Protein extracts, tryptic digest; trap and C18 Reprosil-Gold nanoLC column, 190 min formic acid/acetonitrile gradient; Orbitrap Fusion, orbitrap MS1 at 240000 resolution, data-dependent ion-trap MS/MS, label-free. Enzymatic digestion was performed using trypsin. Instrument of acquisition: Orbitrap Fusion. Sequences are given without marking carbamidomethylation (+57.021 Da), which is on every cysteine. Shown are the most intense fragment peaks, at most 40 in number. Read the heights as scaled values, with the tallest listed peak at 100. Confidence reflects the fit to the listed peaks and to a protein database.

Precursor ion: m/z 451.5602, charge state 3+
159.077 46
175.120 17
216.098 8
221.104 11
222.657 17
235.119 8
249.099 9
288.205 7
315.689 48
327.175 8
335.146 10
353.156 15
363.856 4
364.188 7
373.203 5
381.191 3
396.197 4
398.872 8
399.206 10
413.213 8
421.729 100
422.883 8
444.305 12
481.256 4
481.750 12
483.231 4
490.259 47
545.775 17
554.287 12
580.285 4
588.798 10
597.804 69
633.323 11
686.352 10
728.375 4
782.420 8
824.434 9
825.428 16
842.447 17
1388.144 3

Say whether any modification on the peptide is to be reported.
No, there is none to report.

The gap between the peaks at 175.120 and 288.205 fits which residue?
The two peaks differ by 113.085; this matches leucine or isoleucine (L/I), residue mass 113.084.

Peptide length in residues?
12 amino acid residues.

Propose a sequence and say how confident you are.
SASQHPDADRLR
Assignment confidence: firm, 99%
Next best: none close

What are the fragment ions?
159.077 is b2; 175.120 is y1; 216.098 is int SQ; 222.657 is y3^2+; 235.119 is int HP; 288.205 is y2; 315.689 is y5^2+; 353.156 is b7-H2O^2+; 373.203 is y6^2+; 398.872 is y10^3+; 399.206 is y10^3+ isotope; 413.213 is y7-NH3^2+; 421.729 is y7^2+; 444.305 is y3; 481.256 is y8-H2O^2+; 481.750 is y8-NH3^2+; 490.259 is y8^2+; 545.775 is y9-NH3^2+; 554.287 is y9^2+; 588.798 is y10-H2O^2+; 597.804 is y10^2+; 633.323 is y11^2+; 728.375 is y6-NH3; 824.434 is y7-H2O; 825.428 is y7-NH3; 842.447 is y7